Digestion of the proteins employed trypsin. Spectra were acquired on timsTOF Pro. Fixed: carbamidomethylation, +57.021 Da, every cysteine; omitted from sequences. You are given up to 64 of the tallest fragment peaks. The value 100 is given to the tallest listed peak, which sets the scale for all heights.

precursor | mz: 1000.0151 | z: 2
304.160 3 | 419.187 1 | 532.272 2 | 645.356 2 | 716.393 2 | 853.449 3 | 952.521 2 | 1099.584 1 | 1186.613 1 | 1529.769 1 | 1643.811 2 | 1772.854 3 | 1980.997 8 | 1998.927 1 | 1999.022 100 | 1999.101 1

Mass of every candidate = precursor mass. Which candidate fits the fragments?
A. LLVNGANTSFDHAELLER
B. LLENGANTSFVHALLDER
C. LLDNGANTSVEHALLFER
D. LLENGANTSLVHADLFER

B - LLENGANTSFVHALLDER. Ion matches (b and y): 2 for A, 12 for B, 2 for C and 6 for D.

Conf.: 0.99
Identified fragments:
m/z 304.160: y2
m/z 419.187: y3
m/z 532.272: y4
m/z 645.356: y5
m/z 716.393: y6
m/z 853.449: y7
m/z 952.521: y8
m/z 1099.584: y9
m/z 1186.613: y10
m/z 1529.769: y14
m/z 1643.811: y15
m/z 1772.854: y16
m/z 1999.022: parent